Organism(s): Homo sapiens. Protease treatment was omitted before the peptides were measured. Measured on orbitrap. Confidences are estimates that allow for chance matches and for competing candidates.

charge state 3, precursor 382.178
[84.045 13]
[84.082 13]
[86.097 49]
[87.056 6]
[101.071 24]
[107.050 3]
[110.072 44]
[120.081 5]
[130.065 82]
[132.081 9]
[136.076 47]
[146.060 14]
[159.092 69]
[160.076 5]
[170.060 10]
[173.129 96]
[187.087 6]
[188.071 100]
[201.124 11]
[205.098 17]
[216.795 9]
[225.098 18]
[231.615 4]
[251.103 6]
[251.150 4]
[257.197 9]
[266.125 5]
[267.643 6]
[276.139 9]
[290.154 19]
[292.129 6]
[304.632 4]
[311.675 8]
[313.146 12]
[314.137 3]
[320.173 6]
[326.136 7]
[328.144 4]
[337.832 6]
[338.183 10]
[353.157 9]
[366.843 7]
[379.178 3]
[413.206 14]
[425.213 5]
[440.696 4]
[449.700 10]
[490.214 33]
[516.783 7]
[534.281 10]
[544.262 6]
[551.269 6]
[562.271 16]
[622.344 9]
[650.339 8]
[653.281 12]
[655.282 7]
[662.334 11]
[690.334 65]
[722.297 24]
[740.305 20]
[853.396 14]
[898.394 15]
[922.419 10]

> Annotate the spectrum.
205.10 [y1 +W], 292.13 [y2 +S], 201.12 [b2 +SL], 338.18 [b3 +H], 425.21 [b4 +S], 562.27 [b5 +H], 690.33 [b6 +Q], 853.40 [b7 +Y], 187.09 [y1-H2O], 320.17 [b3-H2O], 544.26 [b5-H2O], 922.42 [b8-H2O], 173.13 [a2], 534.28 [a5], 662.33 [a6], 225.10 [int. HS], 251.10 [int. YS], 251.15 [int. LH], 266.13 [int. HQ], 353.16 [int. SHQ], 490.21 [int. HSHQ], 84.05 [Imm-Q-NH3], 86.10 [Imm-L/I], 101.07 [Imm-Q], 110.07 [Imm-H], 136.08 [Imm-Y], 159.09 [Imm-W]

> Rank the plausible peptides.
SLHSHQYSW
Conf.: 99%
Other candidates: none

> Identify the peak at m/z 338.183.
mz=338.183; ion=b3; description=the first 3 residues (SLH), charge 1+

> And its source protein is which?
Intermembrane lipid transfer protein VPS13B (VPS13B, Q7Z7G8), residues 2657 to 2665.

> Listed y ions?
y1 and y2.